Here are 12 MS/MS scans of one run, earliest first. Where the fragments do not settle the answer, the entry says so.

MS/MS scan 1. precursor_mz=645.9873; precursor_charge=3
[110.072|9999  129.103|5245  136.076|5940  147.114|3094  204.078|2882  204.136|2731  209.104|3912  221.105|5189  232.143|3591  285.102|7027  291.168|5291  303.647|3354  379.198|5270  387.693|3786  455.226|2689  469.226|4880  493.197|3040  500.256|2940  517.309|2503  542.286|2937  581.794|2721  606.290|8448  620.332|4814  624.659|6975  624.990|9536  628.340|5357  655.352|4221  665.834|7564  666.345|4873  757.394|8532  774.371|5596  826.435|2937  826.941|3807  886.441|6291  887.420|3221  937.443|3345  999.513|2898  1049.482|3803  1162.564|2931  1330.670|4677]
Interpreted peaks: y1 (147.11); y2 (204.14); y3 (291.17); y6 (620.33); y7 (757.39); y7(2+) (379.20); y8 (886.44); y9 (999.51); y9(2+) (500.26); y10 (1162.56); y10(2+) (581.79); y12 (1330.67); y12(2+) (665.83); y15(2+) (826.44); b2 (285.10); b4 (493.20); b5 (606.29); b5(2+) (303.65); b7 (774.37); b7(2+) (387.69); b8 (937.44); b8(2+) (469.23); y1-18 (129.10); b2-64 (221.11); b5-64 (542.29); parent-64(3+) (624.66); int HA (209.10); imm. H (110.07); imm. Y (136.08); parent-64(3+) isotope (624.99); y15(2+) isotope (826.94)
Suggested sequence: HM(+15.99)HALPAYLEHTEVSGK
P(correct): 80%
Lower-ranked matches: H(+15.99)MHALPAYLEHTEVSGK 15%
Source protein: ATP-binding protein (SAMN02745219_01082, A0A1M6E0A6)
Position in protein: 347-363

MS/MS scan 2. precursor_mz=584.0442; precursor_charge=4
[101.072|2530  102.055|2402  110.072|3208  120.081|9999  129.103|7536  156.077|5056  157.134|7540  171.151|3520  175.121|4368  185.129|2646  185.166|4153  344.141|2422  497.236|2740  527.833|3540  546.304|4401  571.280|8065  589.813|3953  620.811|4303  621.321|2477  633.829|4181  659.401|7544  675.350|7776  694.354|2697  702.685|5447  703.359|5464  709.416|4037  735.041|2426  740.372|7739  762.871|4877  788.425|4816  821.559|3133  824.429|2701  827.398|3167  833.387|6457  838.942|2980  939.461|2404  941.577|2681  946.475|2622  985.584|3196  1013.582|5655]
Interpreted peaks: y6 (709.42); y7 (824.43); y8 (939.46); y10(2+) (571.28); y11(2+) (620.81); y12(2+) (694.35); b7 (833.39); b8 (946.48); y1-18 (129.10); imm. E (102.06); imm. F (120.08)
Suggested sequence: MRE(+14.02)VSSELFVTTDDGSYVRK
P(correct): 15%
Lower-ranked matches: MREVSSE(+14.02)LFVTTDDGSYVRK 15%; MR(+14.02)EVSSELFVTTDDGSYVRK 10%

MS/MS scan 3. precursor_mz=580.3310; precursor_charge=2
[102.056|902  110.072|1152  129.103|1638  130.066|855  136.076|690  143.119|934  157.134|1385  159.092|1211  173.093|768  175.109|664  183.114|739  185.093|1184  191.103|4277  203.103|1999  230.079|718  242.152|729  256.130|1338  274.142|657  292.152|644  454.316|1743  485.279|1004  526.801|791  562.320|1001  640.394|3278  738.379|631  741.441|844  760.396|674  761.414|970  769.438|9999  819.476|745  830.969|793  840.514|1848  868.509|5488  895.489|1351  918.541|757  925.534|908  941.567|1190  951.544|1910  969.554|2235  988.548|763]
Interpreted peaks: y2 (191.10); y3 (292.15); b4 (454.32); b5 (640.39); b6 (769.44); b7 (868.51); b8 (969.55); b8(2+) (485.28); y2-18 (173.09); y3-18 (274.14); b8-18 (951.54); b9-18(2+) (526.80); a6 (741.44); a7 (840.51); int TT-28 (175.11); int TT-18 (185.09); int TT (203.10); imm. E (102.06); imm. W (159.09)
Suggested sequence: RAILWEVTTA
P(correct): 99%
Modifications: none
Chemical formula: C53H86N14O15
Source protein: CO-methylating acetyl-CoA synthase corrinoid iron-sulfur protein small subunit /acetyl-CoA decarbonylase/synthase delta subunit (SAMN02745219_00977, A0A1M6DMW6)
Position in protein: 272-281

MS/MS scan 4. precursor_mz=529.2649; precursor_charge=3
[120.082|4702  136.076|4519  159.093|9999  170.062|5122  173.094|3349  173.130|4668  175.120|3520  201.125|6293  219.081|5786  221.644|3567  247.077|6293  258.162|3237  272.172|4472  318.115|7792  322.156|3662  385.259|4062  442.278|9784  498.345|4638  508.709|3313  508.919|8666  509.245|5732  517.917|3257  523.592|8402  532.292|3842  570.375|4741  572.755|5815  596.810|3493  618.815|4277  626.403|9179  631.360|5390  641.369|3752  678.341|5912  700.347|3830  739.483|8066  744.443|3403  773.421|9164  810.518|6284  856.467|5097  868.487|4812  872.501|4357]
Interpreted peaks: y1 (175.12); y4 (442.28); y4(2+) (221.64); y5 (570.38); y11(2+) (618.82); y12(2+) (700.35); b9(2+) (572.76); a2 (322.16); parent-17(3+) (523.59); imm. Y (136.08); imm. W (159.09)
Suggested sequence: WYILDATDKPLGR with a calcium ion in place of two protons (+37.947 Da) (unlocalised)
P(correct): 40%

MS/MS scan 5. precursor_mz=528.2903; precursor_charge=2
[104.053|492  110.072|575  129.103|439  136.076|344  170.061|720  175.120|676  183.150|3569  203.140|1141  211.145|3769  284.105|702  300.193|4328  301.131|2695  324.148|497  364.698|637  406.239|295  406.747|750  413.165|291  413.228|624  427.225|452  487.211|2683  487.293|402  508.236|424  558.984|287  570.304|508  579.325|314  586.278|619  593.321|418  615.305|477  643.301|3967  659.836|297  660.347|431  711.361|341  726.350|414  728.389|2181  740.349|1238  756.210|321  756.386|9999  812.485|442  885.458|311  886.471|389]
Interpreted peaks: y2 (203.14); y3 (300.19); b2 (301.13); b3 (487.21); b4 (586.28); b5 (643.30); b6 (756.39); b7(2+) (427.23); a5 (615.31); a6 (728.39); int IP-28 (183.15); int IP (211.15); int HW (324.15); imm. H (110.07); imm. Y (136.08)
Suggested sequence: YHWVGIPLA
P(correct): 99%
Modifications: none
Chemical formula: C53H74N12O11
Source protein: M18 family aminopeptidase (SAMN02745219_00808, A0A1M6D3I5)
Position in protein: 136-144

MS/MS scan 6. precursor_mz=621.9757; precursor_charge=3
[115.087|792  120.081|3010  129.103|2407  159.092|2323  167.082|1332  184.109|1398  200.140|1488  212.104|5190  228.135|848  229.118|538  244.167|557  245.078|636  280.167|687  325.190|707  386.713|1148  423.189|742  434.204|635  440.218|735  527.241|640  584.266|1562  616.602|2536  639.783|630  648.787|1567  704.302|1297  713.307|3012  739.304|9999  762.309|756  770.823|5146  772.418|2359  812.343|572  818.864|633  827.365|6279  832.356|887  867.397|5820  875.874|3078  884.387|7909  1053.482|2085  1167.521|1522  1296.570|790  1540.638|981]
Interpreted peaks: y2 (244.17); y6 (772.42); y6(2+) (386.71); y1-18 (129.10); imm. F (120.08)
Suggested sequence: FSIQEEGPGFPFFHPK
P(correct): 50%

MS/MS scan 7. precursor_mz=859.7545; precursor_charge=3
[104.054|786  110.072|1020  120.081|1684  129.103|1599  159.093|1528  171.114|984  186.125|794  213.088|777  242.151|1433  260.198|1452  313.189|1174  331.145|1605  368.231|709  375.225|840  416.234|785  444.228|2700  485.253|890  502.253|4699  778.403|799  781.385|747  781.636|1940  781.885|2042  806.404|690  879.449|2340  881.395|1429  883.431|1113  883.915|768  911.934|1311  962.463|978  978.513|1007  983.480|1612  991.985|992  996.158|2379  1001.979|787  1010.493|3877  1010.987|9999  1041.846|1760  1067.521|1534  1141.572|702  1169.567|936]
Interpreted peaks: y2 (260.20); y3 (375.23); y16(2+) (911.93); y17(2+) (962.46); y18(2+) (1010.99); y19(2+) (1067.52); b2 (171.11); b3 (242.15); b5 (444.23); y1-18 (129.10); y18-18(2+) (1001.98); a5 (416.23); int GAMA (331.15); imm. M (104.05)
Suggested sequence: LGAMAIPTGPGN(+0.98)TEKQMEMMIDLK
P(correct): 60%
Lower-ranked matches: LGAMAIPTGPGNTEKQ(+0.98)MEMMIDLK 20%
Source protein: Phenylacetate-coenzyme A ligase (SAMN02745219_00225, A0A1M6APC6)
Position in protein: 154-177

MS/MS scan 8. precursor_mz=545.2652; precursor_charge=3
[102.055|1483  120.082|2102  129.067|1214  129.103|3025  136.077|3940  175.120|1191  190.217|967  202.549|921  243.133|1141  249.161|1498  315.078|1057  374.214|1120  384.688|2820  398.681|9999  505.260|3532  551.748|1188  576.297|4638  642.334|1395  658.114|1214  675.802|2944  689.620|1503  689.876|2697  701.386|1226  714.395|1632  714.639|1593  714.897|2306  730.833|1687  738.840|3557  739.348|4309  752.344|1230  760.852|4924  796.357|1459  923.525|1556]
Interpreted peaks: y1 (175.12); y3 (374.21); y4 (505.26); y5 (576.30); y6 (739.35); y11(2+) (675.80); y13(2+) (760.85); b7 (796.36); y13-17(2+) (752.34); imm. F (120.08); imm. Y (136.08)
Suggested sequence: LGITFPEVYAMQAR plus a calcium ion in place of two protons (+37.947 Da), site not determined
P(correct): 90%

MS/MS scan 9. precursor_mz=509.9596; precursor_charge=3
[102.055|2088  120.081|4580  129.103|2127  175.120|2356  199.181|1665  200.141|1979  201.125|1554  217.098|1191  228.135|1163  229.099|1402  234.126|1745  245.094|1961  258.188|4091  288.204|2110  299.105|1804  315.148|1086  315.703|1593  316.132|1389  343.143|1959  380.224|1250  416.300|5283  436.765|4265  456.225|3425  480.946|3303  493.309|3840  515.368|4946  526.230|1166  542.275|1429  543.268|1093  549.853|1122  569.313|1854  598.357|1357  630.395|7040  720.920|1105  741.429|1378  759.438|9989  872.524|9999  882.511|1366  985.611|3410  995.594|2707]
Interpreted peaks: y1 (175.12); y2 (288.20); y3 (416.30); y4 (515.37); y4(2+) (258.19); y5 (630.40); y5(2+) (315.70); y6 (759.44); y6(2+) (380.22); y7 (872.52); y7(2+) (436.77); y8 (985.61); y8(2+) (493.31); y9(2+) (549.85); y10(2+) (598.36); y3-17(2+) (200.14); y6-18 (741.43); b2-17 (245.09); b3-18 (315.15); b3-17 (316.13); b5-17 (526.23); a2 (234.13); imm. E (102.06); imm. F (120.08)
Suggested sequence: NFAN(-17.03)LLLEDVKIR
P(correct): 40%
Lower-ranked matches: N(-17.03)FANLLLEDVKIR 30%

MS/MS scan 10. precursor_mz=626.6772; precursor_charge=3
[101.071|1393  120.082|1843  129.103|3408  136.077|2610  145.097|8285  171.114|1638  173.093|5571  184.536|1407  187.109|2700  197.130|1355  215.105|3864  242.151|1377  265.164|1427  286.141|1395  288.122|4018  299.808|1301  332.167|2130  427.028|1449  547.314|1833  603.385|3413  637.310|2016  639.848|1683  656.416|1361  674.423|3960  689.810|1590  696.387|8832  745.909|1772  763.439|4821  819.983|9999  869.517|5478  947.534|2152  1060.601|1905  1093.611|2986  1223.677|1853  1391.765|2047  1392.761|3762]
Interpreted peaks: y8 (947.53); y9 (1060.60); y10 (1223.68); y12 (1391.77); y12(2+) (696.39); y13(2+) (745.91); b2 (173.09); b3 (288.12); y1-18 (129.10); a2 (145.10); int ADV (286.14); imm. Y (136.08); y12 isotope (1392.76)
Suggested sequence: TADVVPAYLEMLADKIK at M+1
P(correct): 90%
Modifications: none
Chemical formula: C85H141N19O26S
Source protein: Phosphomannomutase / phosphoglucomutase (SAMN02745219_01537, A0A1M6FSZ0)
Position in protein: 152-168

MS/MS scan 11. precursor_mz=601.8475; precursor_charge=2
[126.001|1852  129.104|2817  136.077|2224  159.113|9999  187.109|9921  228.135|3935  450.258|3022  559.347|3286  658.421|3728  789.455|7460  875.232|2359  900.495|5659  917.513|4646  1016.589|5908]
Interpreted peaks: y5 (559.35); y6 (658.42); y7 (789.46); y8 (917.51); y9 (1016.59); b2 (187.11); y1-18 (129.10); y8-17 (900.50); y8-18(2+) (450.26); a2 (159.11); int VQ (228.14)
Suggested sequence: SVVQMVEAVLK
P(correct): 99%
Modifications: none
Chemical formula: C53H95N13O16S
Source protein: Malate dehydrogenase (mdh, A0A1M6BJ77)
Position in protein: 233-243

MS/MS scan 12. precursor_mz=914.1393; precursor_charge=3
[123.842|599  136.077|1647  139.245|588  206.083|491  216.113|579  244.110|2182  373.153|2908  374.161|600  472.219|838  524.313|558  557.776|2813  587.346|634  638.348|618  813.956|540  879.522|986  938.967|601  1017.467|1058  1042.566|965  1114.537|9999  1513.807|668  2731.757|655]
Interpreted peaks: y5 (587.35); y9 (1017.47); y10 (1114.54); y10(2+) (557.78); b2 (244.11); b3 (373.15); b4 (472.22); a2 (216.11); int PLDVVN (638.35); imm. Y (136.08)
Suggested sequence: GWEVPLDVVNLQYIPGEDELEAVR
P(correct): 90%
Modifications: none
Chemical formula: C124H190N30O40
Source protein: Flavorubredoxin (SAMN02745219_01640, A0A1M6G5M6)
Position in protein: 357-380

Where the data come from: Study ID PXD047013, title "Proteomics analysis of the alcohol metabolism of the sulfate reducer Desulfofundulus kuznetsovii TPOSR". Organism(s): Desulfofundulus sp. TPOSR. Conditions of this sample: strain: TPOSR (DSM 110707); genome: GCF_011393055.1; material: cells; treatment: lactate (20 mM) as electron donor; time: mid-exponential phase. The digestion used trypsin. Spectra were recorded on Orbitrap Exploris 480 using HCD fragmentation.